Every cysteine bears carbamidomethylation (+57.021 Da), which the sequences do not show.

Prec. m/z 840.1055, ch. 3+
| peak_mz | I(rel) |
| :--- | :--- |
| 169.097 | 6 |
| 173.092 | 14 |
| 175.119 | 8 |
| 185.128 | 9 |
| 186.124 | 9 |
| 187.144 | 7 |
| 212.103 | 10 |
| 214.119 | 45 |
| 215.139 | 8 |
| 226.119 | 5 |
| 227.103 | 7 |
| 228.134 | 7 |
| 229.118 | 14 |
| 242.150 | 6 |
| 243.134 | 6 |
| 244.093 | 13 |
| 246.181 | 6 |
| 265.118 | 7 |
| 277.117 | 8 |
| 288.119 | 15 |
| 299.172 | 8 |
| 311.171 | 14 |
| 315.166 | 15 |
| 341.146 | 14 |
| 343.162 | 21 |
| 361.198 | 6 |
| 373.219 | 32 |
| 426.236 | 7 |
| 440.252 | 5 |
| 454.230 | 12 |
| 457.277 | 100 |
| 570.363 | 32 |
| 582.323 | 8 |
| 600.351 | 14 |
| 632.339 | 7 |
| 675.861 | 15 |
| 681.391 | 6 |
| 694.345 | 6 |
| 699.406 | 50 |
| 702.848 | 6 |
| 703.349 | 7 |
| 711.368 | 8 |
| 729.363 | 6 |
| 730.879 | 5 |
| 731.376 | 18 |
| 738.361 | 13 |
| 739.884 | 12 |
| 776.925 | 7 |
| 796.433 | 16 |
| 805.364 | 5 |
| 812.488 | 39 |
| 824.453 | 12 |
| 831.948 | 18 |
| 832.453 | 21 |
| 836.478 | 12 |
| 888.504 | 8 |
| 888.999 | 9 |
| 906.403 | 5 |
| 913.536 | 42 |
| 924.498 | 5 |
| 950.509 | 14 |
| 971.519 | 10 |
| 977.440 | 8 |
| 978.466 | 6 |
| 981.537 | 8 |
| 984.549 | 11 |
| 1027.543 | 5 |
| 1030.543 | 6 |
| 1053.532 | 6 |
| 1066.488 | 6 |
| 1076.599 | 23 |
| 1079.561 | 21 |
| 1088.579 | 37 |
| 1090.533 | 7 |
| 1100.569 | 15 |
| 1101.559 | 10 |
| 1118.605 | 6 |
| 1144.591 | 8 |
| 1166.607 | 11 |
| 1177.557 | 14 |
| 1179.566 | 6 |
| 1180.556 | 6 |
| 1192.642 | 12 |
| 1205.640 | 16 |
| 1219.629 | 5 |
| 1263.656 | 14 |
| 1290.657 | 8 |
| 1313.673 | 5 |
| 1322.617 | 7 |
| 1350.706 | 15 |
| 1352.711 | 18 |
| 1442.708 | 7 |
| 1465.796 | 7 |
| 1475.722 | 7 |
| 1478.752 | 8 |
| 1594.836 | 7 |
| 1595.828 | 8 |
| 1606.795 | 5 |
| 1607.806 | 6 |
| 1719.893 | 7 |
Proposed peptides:
1. GGVEPENLKELFEYTLELPNVK	firm, 99%
Modifications: none | Elemental formula: C115H180N26O37 | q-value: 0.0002 | Source protein: Pyridoxal phosphate homeostasis protein (aq_274, O66631) | Residues: 134-155 | Species: Aquifex aeolicus
Assigned peaks:
ion	m/z
a3	186.124
int(TL-CO)	187.144
int(PN)	212.103
b3	214.119
int(TL)	215.139
int(EP)	227.103
int(NL)	228.134
int(VE)	229.118
int(EL)	243.134
int(EN)	244.093
y2	246.181
int(YT)	265.118
int(FE)	277.117
int(PNV)	311.171
a4	315.166
int(PEN)	341.146
b4	343.162
y4-NH3	440.252
b9-NH3(2+)	454.230
y4	457.277
y5	570.363
int(PENLK)	582.323
y6-H2O	681.391
y6	699.406
int(PENLKE)	711.368
y7	812.488
y8	913.536
y9	1076.599
y18(2+)	1088.579
y19-NH3(2+)	1144.591
b11	1166.607
y10	1205.640
b12	1313.673
y11	1352.711
b13	1442.708
y12	1465.796
y13	1594.836
y13 isotope	1595.828

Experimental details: Species of origin: Aquifex aeolicus. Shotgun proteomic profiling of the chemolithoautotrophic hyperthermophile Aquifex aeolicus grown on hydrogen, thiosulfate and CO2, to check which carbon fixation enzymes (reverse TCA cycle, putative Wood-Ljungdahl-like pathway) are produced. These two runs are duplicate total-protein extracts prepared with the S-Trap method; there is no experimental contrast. Conditions of this sample: strain: VF5; material: cells; medium: SME mineral medium with H2/CO2 and thiosulfate; time: late exponential phase; extract: soluble fraction. Proteolysis: trypsin. The measurements used Q Exactive as the mass spectrometer and HCD for fragmentation.